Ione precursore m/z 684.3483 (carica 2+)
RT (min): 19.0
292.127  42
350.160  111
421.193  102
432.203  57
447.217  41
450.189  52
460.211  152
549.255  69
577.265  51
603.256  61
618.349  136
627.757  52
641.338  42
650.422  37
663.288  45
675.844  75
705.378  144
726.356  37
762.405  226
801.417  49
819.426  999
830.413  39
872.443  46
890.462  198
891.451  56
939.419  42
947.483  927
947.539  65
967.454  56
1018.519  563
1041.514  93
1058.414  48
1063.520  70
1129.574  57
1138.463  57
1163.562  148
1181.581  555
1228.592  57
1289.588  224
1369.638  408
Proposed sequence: SVYAGAGGSGSRISV
How sure: 99%
Modifications: none
Share of listed intensity explained: 74%
Cleavages seen: 9 of 14
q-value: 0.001
Protein match: Keratin, type I cytoskeletal 18 (KRT18, P05783)
Residues: 34-48
Measured neutral mass: 1366.682 Da
Matched peaks:
292.127  42 = int. YAG
350.160  111 = b3
421.193  102 = b4
432.203  57 = ?
447.217  41 = ?
450.189  52 = ?
460.211  152 = b5-H2O
549.255  69 = b6
577.265  51 = ?
603.256  61 = ?
618.349  136 = y6
627.757  52 = ?
641.338  42 = ?
650.422  37 = ?
663.288  45 = b8
675.844  75 = p-NH3²⁺
705.378  144 = y7
726.356  37 = ?
762.405  226 = y8
801.417  49 = y9-H2O
819.426  999 = y9
830.413  39 = ?
872.443  46 = y10-H2O
890.462  198 = y10
891.451  56 = y10 M+1
939.419  42 = ?
947.483  927 = y11
947.539  65 = ?
967.454  56 = ?
1018.519  563 = y12
1041.514  93 = ?
1058.414  48 = ?
1063.520  70 = ?
1129.574  57 = ?
1138.463  57 = ?
1163.562  148 = b13
1181.581  555 = y13
1228.592  57 = ?
1289.588  224 = ?
1369.638  408 = ?

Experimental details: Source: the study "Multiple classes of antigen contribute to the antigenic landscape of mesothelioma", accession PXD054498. organism=Homo sapiens. The study maps the HLA class I immunopeptidome of mesothelioma to find candidate vaccine antigens such as cancer-testis antigens, endogenous retrovirus peptides and modified peptides. This deposit holds four pleural effusion cell samples, one per patient with epithelioid mesothelioma, each analysed once; there is no control group. Pleural effusion cells lysed; HLA class I complexes immunoprecipitated with W6/32 on Protein A resin, eluted with 10% acetic acid, filtered through a 5 kDa cutoff; Evosep One Whisper 20 SPD, timsTOF Pro 2 DDA with iRT peptides. Sample details: material: pleural effusion cells; clinical group: epithelioid malignant pleural mesothelioma; extract: HLA class I peptides (W6/32 immunoprecipitation). The spectra come from peptides that were not subjected to protease digestion. What were the spectra measured on? Bruker Daltonics timsTOF series.